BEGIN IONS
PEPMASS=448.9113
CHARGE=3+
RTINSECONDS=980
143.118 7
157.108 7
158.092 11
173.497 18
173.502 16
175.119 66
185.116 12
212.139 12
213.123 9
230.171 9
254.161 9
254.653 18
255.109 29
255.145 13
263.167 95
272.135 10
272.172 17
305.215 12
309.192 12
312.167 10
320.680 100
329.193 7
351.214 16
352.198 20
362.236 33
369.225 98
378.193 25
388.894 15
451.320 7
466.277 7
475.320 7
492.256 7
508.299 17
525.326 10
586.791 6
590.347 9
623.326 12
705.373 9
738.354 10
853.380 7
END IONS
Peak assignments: {"y(1)-H2O": 157.108, "y(1)-NH3": 158.092, "y(1)": 175.119, "y(3)²⁺": 185.116, "y(2)-H2O": 254.161, "y(4)-NH3²⁺": 254.653, "y(2)-NH3": 255.145, "y(4)²⁺": 263.167, "int DR": 272.135, "y(2)": 272.172, "cleaved tag": 305.215, "y(5)-NH3²⁺": 312.167, "y(5)²⁺": 320.680, "y(3)-H2O": 351.214, "y(3)-NH3": 352.198, "b(1)": 362.236, "y(3)": 369.225, "y(6)²⁺": 378.193, "b(2)": 475.320, "y(4)-NH3": 508.299, "y(4)": 525.326, "b(3)": 590.347, "y(5)-NH3": 623.326, "b(4)": 705.373, "y(6)-NH3": 738.354, "y(7)-NH3": 853.380}
ID: (tmtpro)-GLDDDRPPR (very strong)
Chemical formula: C50[13C]7H94N16[15N]2O19 | Calculated mass: 1343.7118 Da | Share of listed intensity explained: 80% | Bond coverage: 8 of 8

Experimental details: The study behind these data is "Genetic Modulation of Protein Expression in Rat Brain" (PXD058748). The biological source of the sample is Rattus norvegicus. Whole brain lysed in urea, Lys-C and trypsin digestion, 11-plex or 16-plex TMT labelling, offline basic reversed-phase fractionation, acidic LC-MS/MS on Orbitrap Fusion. Conditions of this sample: material: whole brain. Proteins were digested with trypsin. These are HCD spectra acquired on Orbitrap Fusion.